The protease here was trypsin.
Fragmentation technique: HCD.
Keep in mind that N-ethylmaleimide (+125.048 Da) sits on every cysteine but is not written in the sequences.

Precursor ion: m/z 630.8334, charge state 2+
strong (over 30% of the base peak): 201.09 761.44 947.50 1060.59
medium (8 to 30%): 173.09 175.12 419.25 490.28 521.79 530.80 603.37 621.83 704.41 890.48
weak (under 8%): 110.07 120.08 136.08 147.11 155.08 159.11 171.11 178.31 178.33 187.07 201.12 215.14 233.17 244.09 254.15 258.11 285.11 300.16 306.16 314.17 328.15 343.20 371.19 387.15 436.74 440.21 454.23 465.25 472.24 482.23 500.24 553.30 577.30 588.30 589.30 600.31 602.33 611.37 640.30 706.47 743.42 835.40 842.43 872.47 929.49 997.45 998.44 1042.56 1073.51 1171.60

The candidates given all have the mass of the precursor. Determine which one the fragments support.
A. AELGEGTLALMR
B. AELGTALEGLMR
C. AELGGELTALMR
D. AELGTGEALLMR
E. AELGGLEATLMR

The answer is A.

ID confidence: near certain, 99%
Peak labels:
175.12: y1
306.16: y2
419.25: y3
490.28: y4
603.37: y5
704.41: y6
761.44: y7
890.48: y8
947.50: y9
1060.59: y10
530.80: y10++
201.09: b2
314.17: b3
371.19: b4
500.24: b5
842.43: b9
743.42: y7-H2O
872.47: y8-H2O
436.74: y8-H2O++
929.49: y9-H2O
465.25: y9-H2O++
521.79: y10-H2O++
482.23: b5-H2O
640.30: b7-H2O
173.09: a2
343.20: a4
472.24: a5
621.83: precursor-H2O++
171.11: internal-LG
187.07: internal-GE
215.14: internal-TL
244.09: internal-GEG
300.16: internal-ELG